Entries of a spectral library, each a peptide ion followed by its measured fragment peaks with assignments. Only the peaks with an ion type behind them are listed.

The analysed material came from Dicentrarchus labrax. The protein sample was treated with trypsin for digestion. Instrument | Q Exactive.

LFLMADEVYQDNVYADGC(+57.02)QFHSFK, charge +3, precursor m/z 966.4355
201.124;6 (int EV-CO)
217.137;10 (int LM-CO)
229.118;5 (int EV)
230.077;6 (int DN)
233.165;87 (a_2)
244.093;5 (int QD)
245.077;14 (int DE)
245.132;8 (int LM)
261.160;100 (b_2)
263.140;5 (int VY)
292.129;12 (int YQ)
294.182;5 (y_2)
316.114;11 (int ADE)
316.168;6 (int LMA)
344.145;13 (int DEV)
374.243;27 (b_3)
381.213;21 (y_3)
391.198;7 (int VYQ)
392.200;7 (int FLM)
407.156;5 (int YQD)
415.182;6 (int ADEV)
431.195;6 (int LMAD)
447.155;8 (int MADE)
518.273;18 (y_4)
521.198;8 (int YQDN)
665.338;6 (y_5)
1010.449;39 (y_8)
1125.479;21 (y_9)
1196.511;25 (y_10)
1359.581;44 (y_11)
1458.639;9 (y_12)
1572.687;9 (y_13)
1573.695;10 (y_13 13C)
1687.713;14 (y_14)
1978.834;8 (y_16)
Match confidence: near certain

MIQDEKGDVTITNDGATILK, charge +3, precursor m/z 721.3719
187.144;22 (y_3 2+)
215.139;10 (int TI)
216.098;5 (int TN)
217.137;100 (a_2)
230.077;5 (int ND)
242.149;5 (int IQ)
244.092;8 (int QD)
245.131;22 (b_2)
260.196;17 (y_2)
331.125;5 (int TND)
373.136;7 (int QDE)
373.190;11 (b_3)
373.281;9 (y_3)
474.328;14 (y_4)
602.386;32 (y_6)
617.257;8 (b_5)
717.412;22 (y_7)
772.345;6 (b_14-NH3 2+)
814.433;7 (y_8-NH3)
829.435;5 (y_16-NH3 2+)
831.454;36 (y_8)
914.492;6 (y_9-H2O)
915.479;9 (y_9-NH3)
917.400;18 (b_8)
932.503;77 (y_9)
950.980;5 (y_18-NH3 2+)
1016.465;9 (b_9)
1045.584;14 (y_10)
1099.502;19 (b_10-H2O)
1117.519;18 (b_10)
1146.634;9 (y_11)
Match confidence: near certain

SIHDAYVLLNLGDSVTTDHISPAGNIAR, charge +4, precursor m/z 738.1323
223.155;4 (int IH-CO)
227.175;5 (int LL)
228.134;33 (int LN)
246.156;4 (y_2)
251.150;4 (int IH)
253.093;9 (int HD)
260.087;6 (int GDS)
313.150;4 (int SPAG)
320.171;4 (b_3-H2O)
324.130;5 (int HDA)
338.182;7 (b_3)
341.218;10 (int LLN)
450.234;7 (b_8 2+)
453.209;9 (b_4)
455.188;6 (int TTDH)
518.289;7 (y_10 2+)
524.246;28 (b_5)
530.304;7 (y_5)
626.324;5 (y_12 2+)
659.313;10 (a_6)
669.293;7 (b_6-H2O)
676.848;11 (y_13 2+)
687.308;43 (b_6)
698.393;50 (y_7)
726.382;7 (y_14 2+)
758.383;7 (a_7)
768.363;12 (b_7-H2O)
769.899;18 (y_15 2+)
785.425;100 (y_8)
786.375;69 (b_7)
827.411;10 (y_16 2+)
846.917;5 (y_17-H2O 2+)
847.422;7 (y_17-H2O 2+ 13C)
855.922;49 (y_17 2+)
871.467;4 (a_8)
881.450;7 (b_8-H2O)
898.508;32 (y_9)
899.454;59 (b_8)
912.463;10 (y_18 2+)
960.972;7 (y_19-NH3 2+)
969.486;12 (y_19 2+)
1012.544;13 (b_9)
1035.570;29 (y_10)
1126.588;13 (b_10)
1150.596;15 (y_11)
1251.647;14 (y_12)
1352.696;18 (y_13)
Match confidence: near certain

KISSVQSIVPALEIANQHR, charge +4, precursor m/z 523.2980
175.119;64 (y_1)
282.181;39 (int PAL)
312.178;26 (y_2)
356.703;19 (b_7-H2O 2+)
411.223;39 (int PALE)
416.250;16 (b_4)
487.323;17 (a_5)
515.318;31 (b_5)
526.286;16 (y_9 2+)
554.276;32 (y_4)
574.812;76 (y_10 2+)
625.316;100 (y_5)
712.398;49 (b_7-H2O)
730.409;45 (b_7)
738.400;77 (y_6)
843.494;27 (b_8)
867.443;73 (y_7)
980.527;41 (y_8)
1051.563;38 (y_9)
1148.619;34 (y_10)
Match confidence: near certain

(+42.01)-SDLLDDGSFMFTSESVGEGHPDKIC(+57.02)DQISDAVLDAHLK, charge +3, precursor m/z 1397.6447
322.188;7 (int AHL)
330.166;31 (a_3)
340.151;4 (b_3-H2O)
342.204;4 (int DLL)
358.161;100 (b_3)
397.257;11 (y_3)
437.215;3 (int LDAH)
453.235;3 (b_4-H2O)
457.232;5 (int DLLD)
468.294;36 (y_4)
471.246;51 (b_4)
568.262;4 (b_5-H2O)
583.321;11 (y_5)
586.273;7 (b_5)
683.290;5 (b_6-H2O)
696.405;12 (y_6)
701.302;5 (b_6)
740.310;4 (b_7-H2O)
758.321;16 (b_7)
795.471;5 (y_7)
827.343;19 (b_8-H2O)
845.354;9 (b_8)
866.510;23 (y_8)
974.412;17 (b_9-H2O)
981.538;6 (y_9)
1019.520;9 (y_18 2+)
1020.022;12 (y_18 2+ 13C)
1068.570;17 (y_10)
1116.565;4 (y_20 2+)
1123.465;3 (b_10)
1181.664;5 (y_11)
1209.591;7 (y_22 2+)
1292.693;8 (y_12-NH3)
1302.634;4 (y_24 2+)
1303.146;11 (y_24 2+ 13C)
1309.713;15 (y_12)
1410.683;8 (y_26 2+)
1461.200;7 (y_27 2+)
1534.740;11 (y_28 2+)
1584.774;8 (y_14)
1600.263;5 (y_29 2+)
1600.760;13 (y_29 2+ 13C)
1673.779;5 (y_30 2+)
1697.854;4 (y_15)
1745.829;6 (y_32 2+)
1825.958;6 (y_16)
1860.836;5 (y_34 2+)
2038.038;13 (y_18)
Match confidence: near certain